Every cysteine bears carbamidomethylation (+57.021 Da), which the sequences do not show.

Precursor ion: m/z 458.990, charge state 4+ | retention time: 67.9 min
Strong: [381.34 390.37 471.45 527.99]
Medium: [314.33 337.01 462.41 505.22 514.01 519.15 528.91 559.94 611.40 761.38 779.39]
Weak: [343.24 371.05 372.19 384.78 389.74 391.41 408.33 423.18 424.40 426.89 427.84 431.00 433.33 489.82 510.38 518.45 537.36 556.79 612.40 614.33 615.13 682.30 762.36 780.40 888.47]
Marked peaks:
m/z 390.37: y7^2
m/z 427.84: b8^2
m/z 462.41: b9-H2O^2
m/z 471.45: b9^2
m/z 510.38: y4
m/z 514.01: b15^3
m/z 519.15: b10-H2O^2
m/z 527.99: b10^2
m/z 611.40: y5
m/z 612.40: y5 13C
m/z 682.30: y6
m/z 779.39: y7
m/z 780.40: y7 13C
First choice: AKLAHAMMSIPATKSFE
Estimated confidence: strong, 90%
Modifications: none
Molecular formula: C81H133N21O23S2
Monoisotopic mass: 1831.9325 Da
Share of listed intensity explained: 69%
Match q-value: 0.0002
Protein's organism: Schizosaccharomyces pombe
Measured neutral mass: 1831.931 Da
Stretches of unproven order: A1-M8, K14-S15, F16-E17

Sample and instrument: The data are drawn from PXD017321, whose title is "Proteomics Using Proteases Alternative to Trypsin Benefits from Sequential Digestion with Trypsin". Species of origin: Schizosaccharomyces pombe OY26. Conditions of this sample: strain: oy26; material: whole cell lysate; extract: in-gel digest with GluC. Proteins were proteolysed with Glu-C. Instrument: LTQ Orbitrap Elite; fragmentation: CID. Low-resolution MS/MS; allow 0.5 m/z on fragment masses.